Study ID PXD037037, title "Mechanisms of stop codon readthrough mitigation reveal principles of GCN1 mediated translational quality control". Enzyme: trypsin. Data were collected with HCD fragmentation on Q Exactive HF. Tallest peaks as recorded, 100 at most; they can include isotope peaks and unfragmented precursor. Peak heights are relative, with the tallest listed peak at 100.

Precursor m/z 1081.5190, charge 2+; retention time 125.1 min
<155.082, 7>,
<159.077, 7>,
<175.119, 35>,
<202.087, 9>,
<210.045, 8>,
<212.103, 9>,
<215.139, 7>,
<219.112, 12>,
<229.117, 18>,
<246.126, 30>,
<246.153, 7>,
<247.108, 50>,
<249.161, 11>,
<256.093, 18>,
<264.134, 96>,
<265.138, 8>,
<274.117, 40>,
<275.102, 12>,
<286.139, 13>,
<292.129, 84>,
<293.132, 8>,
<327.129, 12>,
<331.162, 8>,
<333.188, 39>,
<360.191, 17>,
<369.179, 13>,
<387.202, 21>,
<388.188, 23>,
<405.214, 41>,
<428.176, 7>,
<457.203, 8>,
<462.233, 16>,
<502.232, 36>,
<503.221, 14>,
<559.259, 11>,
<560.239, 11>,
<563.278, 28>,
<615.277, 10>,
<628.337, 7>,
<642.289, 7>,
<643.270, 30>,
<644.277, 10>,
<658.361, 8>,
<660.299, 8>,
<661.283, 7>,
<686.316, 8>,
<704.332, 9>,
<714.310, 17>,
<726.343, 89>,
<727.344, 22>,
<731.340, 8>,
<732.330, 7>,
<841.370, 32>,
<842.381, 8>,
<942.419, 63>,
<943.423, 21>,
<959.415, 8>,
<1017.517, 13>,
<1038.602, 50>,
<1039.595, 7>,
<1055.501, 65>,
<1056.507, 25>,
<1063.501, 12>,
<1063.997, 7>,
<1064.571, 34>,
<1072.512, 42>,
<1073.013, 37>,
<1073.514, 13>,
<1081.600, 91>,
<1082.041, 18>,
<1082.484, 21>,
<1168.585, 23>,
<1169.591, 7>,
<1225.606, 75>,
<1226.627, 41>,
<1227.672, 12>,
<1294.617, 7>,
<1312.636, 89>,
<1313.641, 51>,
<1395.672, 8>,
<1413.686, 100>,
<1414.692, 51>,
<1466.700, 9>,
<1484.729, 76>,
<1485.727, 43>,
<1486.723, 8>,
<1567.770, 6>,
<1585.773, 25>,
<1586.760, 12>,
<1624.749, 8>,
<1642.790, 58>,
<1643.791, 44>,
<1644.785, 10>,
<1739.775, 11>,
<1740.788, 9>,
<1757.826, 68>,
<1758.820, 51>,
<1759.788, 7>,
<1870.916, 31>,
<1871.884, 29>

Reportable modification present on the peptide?
No, there is none to report.

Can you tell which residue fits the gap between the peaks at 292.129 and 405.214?
The observed gap, 113.085, agrees with the residue mass of leucine or isoleucine (L/I), 113.084.

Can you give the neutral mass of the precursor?
With 1.00728 as the proton mass, (m/z − 1.00728) × 2 = 2161.023 Da.

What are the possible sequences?
QYIDGTATSGLLTDYTESAR (prob. 0.99)

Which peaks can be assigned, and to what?
y1+ 175.12, y2+ 246.15, y3+ 333.19, y4+ 462.23, y5+ 563.28, y6+ 726.34, y7+ 841.37, y8+ 942.42, y9+ 1055.50, y10+ 1168.59, y11+ 1225.61, y12+ 1312.64, y13+ 1413.69, y14+ 1484.73, y15+ 1585.77, y16+ 1642.79, y17+ 1757.83, y18+ 1870.92, b2+ 292.13, b3+ 405.21, y12-H2O+ 1294.62, y13-H2O+ 1395.67, y14-H2O+ 1466.70, y15-H2O+ 1567.77, b2-H2O+ 274.12, b2-NH3+ 275.10, b3-H2O+ 387.20, b3-NH3+ 388.19, b4-H2O+ 502.23, b5-NH3+ 560.24, b6-H2O+ 660.30, b6-NH3+ 661.28, b7-H2O+ 731.34, a2+ 264.13, prec-H2O++ 1072.51, int GT 159.08, int LT 215.14, int ID 229.12, int IDG 286.14, int GTAT 331.16, a2+ isotope 265.14, b2+ isotope 293.13, y6+ isotope 727.34, y8+ isotope 943.42, y9+ isotope 1056.51, prec-H2O++ isotope 1073.01, prec-H2O++ 2nd isotope 1073.51, y10+ isotope 1169.59, y12+ isotope 1313.64, y13+ isotope 1414.69, y14+ isotope 1485.73, y14+ 2nd isotope 1486.72, y16+ isotope 1643.79, y16+ 2nd isotope 1644.79, y17+ isotope 1758.82

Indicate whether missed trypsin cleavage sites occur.
No missed sites.

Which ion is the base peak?
m/z 1413.686 represents y13+, namely the last 13 residues (TSGLLTDYTESAR), charge 1+.

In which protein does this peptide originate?
Cell division cycle 5-like protein (cdc-5l, G5EFC4, Caenorhabditis elegans), residues 317 to 336.

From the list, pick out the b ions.
b2 and b3.